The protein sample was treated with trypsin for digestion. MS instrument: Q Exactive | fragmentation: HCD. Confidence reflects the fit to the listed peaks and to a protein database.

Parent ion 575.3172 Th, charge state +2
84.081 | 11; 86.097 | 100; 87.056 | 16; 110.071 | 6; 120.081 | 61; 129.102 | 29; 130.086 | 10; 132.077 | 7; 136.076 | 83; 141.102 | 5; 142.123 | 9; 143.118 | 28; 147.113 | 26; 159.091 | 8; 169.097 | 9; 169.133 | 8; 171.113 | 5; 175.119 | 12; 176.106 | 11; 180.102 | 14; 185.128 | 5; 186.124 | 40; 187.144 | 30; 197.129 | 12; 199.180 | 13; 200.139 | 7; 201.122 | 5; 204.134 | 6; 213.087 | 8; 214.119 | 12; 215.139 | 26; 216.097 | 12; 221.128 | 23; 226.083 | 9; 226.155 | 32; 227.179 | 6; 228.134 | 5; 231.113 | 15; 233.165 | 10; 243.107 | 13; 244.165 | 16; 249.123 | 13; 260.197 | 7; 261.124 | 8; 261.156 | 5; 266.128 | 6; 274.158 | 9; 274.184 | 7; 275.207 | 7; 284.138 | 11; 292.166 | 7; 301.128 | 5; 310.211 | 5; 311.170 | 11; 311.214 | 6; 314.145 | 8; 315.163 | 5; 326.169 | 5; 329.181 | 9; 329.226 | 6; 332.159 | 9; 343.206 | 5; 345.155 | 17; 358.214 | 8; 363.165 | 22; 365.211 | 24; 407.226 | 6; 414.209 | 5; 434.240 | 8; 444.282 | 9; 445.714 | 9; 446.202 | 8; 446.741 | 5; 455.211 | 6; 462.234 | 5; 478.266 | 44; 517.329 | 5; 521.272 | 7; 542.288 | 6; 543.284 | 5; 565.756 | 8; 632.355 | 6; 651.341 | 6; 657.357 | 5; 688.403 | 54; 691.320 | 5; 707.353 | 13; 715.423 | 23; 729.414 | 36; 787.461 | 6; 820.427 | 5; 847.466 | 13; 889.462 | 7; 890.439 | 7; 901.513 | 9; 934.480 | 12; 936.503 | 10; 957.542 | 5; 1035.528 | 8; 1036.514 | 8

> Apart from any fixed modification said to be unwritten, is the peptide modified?
No modifications to list.

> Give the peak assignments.
y1 +K 147.113
y4 +PYA 478.266
y6 +PL 688.403
y8 +NV 901.513
b2 +FT 249.123
b3 +N 363.165
b4 +V 462.234
y1-H2O 129.102
y1-NH3 130.086
y2-H2O 200.139
y2-NH3 201.122
b2-H2O 231.113
b3-H2O 345.155
a2 221.128
a4 434.240
VPL internal 310.211
NVP internal 311.170
TNV internal 315.163
PYA internal 332.159
imm(K-NH3) 84.081
imm(L/I) 86.097
imm(N) 87.056
imm(F) 120.081
imm(Y) 136.076

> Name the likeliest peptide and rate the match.
FTNVPLPYAK - 99%

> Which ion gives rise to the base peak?
The annotation at m/z 86.097 is imm(L/I), which stands for the immonium ion of leucine or isoleucine.

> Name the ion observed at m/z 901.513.
What appears at m/z 901.513 is y8, namely the last 8 residues (NVPLPYAK), charge 1+.

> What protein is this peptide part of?
Nodal modulator 1 (PSYICH_LOCUS4463, A0A9P0GB56), residues 321 to 330.